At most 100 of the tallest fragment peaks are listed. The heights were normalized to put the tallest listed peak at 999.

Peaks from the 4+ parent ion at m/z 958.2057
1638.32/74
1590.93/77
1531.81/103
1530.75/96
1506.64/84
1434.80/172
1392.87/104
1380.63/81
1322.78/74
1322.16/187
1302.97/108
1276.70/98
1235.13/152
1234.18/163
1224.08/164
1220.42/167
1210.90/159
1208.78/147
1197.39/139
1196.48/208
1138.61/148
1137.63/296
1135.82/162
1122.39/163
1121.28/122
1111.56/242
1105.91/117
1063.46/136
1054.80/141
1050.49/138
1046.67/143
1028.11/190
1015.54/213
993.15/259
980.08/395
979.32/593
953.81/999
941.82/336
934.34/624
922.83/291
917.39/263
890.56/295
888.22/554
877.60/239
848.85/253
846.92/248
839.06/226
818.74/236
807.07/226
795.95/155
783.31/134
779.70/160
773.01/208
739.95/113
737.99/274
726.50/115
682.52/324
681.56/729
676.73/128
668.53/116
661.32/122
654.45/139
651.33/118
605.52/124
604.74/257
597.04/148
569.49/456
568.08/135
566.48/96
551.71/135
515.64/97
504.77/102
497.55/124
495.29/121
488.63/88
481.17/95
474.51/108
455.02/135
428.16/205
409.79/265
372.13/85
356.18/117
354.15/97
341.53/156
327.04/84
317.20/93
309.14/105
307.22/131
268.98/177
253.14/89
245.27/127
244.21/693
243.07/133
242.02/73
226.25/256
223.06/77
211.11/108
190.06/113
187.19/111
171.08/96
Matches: {"SPQNSHSHSTPSSSVRPNS[Phospho]PSPTALAFGDHPIVQPK isolated at M+1": 0.30, "SPQNSHSHSTPS[Phospho]SSVRPNSPSPTALAFGDHPIVQPK isolated at M+1": 0.15, "SPQNSHSHSTPSS[Phospho]SVRPNSPSPTALAFGDHPIVQPK isolated at M+1": 0.15, "SPQNSHSHSTPSSS[Phospho]VRPNSPSPTALAFGDHPIVQPK isolated at M+1": 0.10}
Positional isomers that this scan does not fully resolve.
Neutral mass: 3828.794 Da (M+1 peak)
What each peak is (top candidate):
ion	m/z
prec-H2O++++	953.81
y6	681.56
y2	244.21
b19-H3PO4++	979.32
y17++	888.22
y10++	569.49
y6 isotope	682.52
y10	1137.63
y2-H2O	226.25
b16++	839.06
y10 isotope	1138.61
y11	1208.78
b10	1063.46
b6	651.33
y13	1392.87
y5-H2O	566.48
y3	372.13
y15	1590.93

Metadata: This sample is of Homo sapiens origin. Sample conditions: strain: HEK293T; material: cells; treatment: tandem affinity purification with SFB-TLK1 bait; extract: streptavidin and S-protein affinity purified complexes. Protease for the digest: trypsin. Instrument = Orbitrap Fusion Lumos. Fragment tolerance: 0.5 m/z.